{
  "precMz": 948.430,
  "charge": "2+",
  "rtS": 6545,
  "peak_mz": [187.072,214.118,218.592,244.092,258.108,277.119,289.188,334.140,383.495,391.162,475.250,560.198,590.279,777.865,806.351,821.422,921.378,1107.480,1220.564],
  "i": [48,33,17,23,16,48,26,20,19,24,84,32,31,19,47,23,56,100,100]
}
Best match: GEFENVLSVDSEDGEAAK
Assignment confidence: almost certain, 99%
Modified residues: none; Elemental formula: C79H122N20O34; Theoretical neutral mass: 1894.8432 Da; Share of listed intensity explained: 90%; Backbone bonds with an ion: 9 of 17; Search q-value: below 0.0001; Taxon: Chlorobaculum tepidum; Precursor neutral mass: 1894.845 Da; Residues whose order the peaks leave open: G1-E2, E4-V6, S8-V9, S11-E12, G14-E15, A16-K18
What each peak is:
  187.072 b2
  214.118 internal-NV
  244.092 internal-EN
  258.108 internal-GEA
  277.119 internal-EF
  289.188 y3
  334.140 b3
  391.162 internal-FEN
  475.250 y5
  560.198 b5-NH3
  590.279 y6
  806.351 y8
  921.378 y9
  1107.480 y11
  1220.564 y12

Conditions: The biological source of the sample is Chlorobaculum tepidum TLS. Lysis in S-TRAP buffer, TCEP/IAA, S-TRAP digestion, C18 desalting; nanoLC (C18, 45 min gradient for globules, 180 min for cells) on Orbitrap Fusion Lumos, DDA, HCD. Experimental condition: material: whole cell lysate; time: 40 hours post incubation. Proteins were proteolysed with trypsin. Precursors were fragmented using HCD.